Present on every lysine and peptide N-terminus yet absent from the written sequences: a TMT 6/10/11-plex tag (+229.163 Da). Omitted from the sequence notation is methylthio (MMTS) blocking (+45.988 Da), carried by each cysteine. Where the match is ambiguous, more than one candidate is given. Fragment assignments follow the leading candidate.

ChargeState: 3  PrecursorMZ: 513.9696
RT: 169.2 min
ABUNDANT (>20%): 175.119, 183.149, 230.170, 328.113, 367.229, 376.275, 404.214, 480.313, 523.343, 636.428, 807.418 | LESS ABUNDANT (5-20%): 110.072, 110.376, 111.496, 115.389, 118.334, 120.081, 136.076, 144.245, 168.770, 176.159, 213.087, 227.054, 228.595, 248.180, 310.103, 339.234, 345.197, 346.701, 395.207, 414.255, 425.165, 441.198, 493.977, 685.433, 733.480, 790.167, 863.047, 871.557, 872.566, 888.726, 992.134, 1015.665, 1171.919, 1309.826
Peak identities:
110.07  imm. H
120.08  imm. F
213.09  int(PD)
230.17  cleaved tag
328.11  int(PDD)
339.23  a1
346.70  b4(2+)
367.23  b1
376.28  y1
395.21  b5-H2O(2+)
404.21  b5(2+)
425.17  int(PDDP)
441.20  int(LPDD)
480.31  b2
523.34  y2
636.43  y3
733.48  y4
807.42  b5
Peptide: HLPDDPLFK (99%)
Mods: only the fixed ones
Chemical formula: C67[13C]8H116N14[15N]2O18
Calculated mass: 1538.8863 Da
Precursor mass error: +0.5 ppm
Matched intensity: 68%
From protein: Citrate synthase (CS, A0A5F9DU85)
Organism: Oryctolagus cuniculus
Residues whose order the peaks leave open: P3-D4

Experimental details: In terms of species, the sample is from Oryctolagus cuniculus. Sample conditions: strain: New Zealand White; material: left ventricular myocardium; tmt channels: daunorubicin-treated and saline control, 3 animals each. Proteins were subjected to digestion with trypsin. Which instrument and fragmentation? Q Exactive and HCD.